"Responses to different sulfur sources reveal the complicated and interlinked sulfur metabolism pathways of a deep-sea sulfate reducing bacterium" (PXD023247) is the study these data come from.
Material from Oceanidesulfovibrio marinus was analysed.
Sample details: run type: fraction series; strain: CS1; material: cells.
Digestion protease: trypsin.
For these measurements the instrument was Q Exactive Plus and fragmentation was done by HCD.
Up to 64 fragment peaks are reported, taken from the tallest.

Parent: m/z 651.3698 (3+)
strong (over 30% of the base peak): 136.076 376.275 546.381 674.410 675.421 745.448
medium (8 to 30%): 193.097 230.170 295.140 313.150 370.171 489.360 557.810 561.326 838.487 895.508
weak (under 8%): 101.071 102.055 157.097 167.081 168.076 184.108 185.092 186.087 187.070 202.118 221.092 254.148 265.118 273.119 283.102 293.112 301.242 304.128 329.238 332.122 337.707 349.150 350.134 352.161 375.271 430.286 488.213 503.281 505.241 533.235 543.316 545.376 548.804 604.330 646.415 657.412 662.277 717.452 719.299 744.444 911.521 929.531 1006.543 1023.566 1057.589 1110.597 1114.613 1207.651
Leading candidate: [TMT6plex]-VTMLAPSQGYEGIK[TMT6plex], probability 99%
Molecular formula: C82[13C]8H148N18[15N]2O25S
Mass error: +1.1 ppm
Taxon: Oceanidesulfovibrio marinus
Precursor neutral mass: 1951.088 Da
Residues the ladder does not order: none
Annotated peaks:
376.275,y1
489.360,y2
546.381,y3
675.421,y4
838.487,y5
895.508,y6
1023.566,y7
1110.597,y8
1207.651,y9
604.330,y9^2+
329.238,b1
430.286,b2
561.326,b3
674.410,b4
745.448,b5
929.531,b7
1057.589,b8
1114.613,b9
657.412,y4-H2O
1006.543,y7-NH3
503.281,y7-H2O^2+
543.316,b3-H2O
911.521,b7-H2O
301.242,a1
646.415,a4
717.452,a5
157.097,internal-PS-CO
167.081,internal-PS-H2O
185.092,internal-PS
186.087,internal-QG
187.070,internal-EG
193.097,internal-GY-CO
221.092,internal-GY
265.118,internal-YE-CO
273.119,internal-SQG
293.112,internal-YE
295.140,internal-PSQ-H2O
313.150,internal-PSQ
332.122,internal-GYE-H2O
349.150,internal-QGY
350.134,internal-GYE
370.171,internal-PSQG
533.235,internal-PSQGY
662.277,internal-PSQGYE
101.071,Imm-Q
102.055,Imm-E
136.076,Imm-Y
230.170,intact tag